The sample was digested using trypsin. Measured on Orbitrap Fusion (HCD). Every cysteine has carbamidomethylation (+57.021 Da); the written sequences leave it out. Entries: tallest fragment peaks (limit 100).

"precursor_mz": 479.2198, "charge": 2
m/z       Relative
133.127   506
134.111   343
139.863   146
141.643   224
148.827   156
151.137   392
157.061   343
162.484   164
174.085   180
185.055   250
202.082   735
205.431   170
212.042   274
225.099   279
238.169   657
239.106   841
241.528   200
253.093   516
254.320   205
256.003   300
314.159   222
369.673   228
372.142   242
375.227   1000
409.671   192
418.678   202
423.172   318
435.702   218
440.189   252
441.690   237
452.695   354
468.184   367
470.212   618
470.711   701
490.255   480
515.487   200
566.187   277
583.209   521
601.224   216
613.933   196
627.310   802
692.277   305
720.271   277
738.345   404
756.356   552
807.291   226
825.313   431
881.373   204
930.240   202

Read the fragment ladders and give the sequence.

A precursor at m/z 479.2198 with charge 2+ means a neutral mass of 956.425 Da.

Start at 19.018 (water plus a proton) and follow the y series from the C-terminus:
y1 151.137: +132.119 = K(+4.03)
y2 238.169: +87.032 = S
y3 375.227: +137.058 = H
y4 490.255: +115.028 = D
y5 627.310: +137.055 = H
y6 756.356: +129.046 = E
MH+ - last y ion: 201.08 = tentatively N + S, order unknown

b ladder (N-terminus first), start = proton (1.007):
b2 202.082: +201.075 = tentatively N + S, order unknown
b4 468.184: +266.102 = tentatively E + H, order unknown
b5 583.209: +115.025 = D
b6 720.271: +137.062 = H
b7 807.291: +87.020 = S
Step from the final b ion to the whole peptide (MH+ - H2O): 132.13 = K(+4.03)

Together the steps give <201.075>EHDHSK(+4), with each open stretch written as its mass.

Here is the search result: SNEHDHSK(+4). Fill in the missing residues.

Gap 201.075 -> SN (201.075)
Total: 956.425 Da calculated, 956.425 Da from the precursor.

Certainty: 0.99
Peak identities: 151.14: y(1) | 238.17: y(2) | 375.23: y(3) | 490.26: y(4) | 627.31: y(5) | 314.16: y(5)^2 | 756.36: y(6) | 435.70: y(7)^2 | 202.08: b(2) | 468.18: b(4) | 583.21: b(5) | 720.27: b(6) | 807.29: b(7) | 133.13: y(1)-18 | 134.11: y(1)-17 | 738.35: y(6)-18 | 369.67: y(6)-18^2 | 185.06: b(2)-17 | 566.19: b(5)-17 | 174.09: a(2) | 440.19: a(4) | 692.28: a(6) | 470.21: parent-18^2 | 225.10: internal HS | 253.09: internal HD | 470.71: parent-18^2 iso1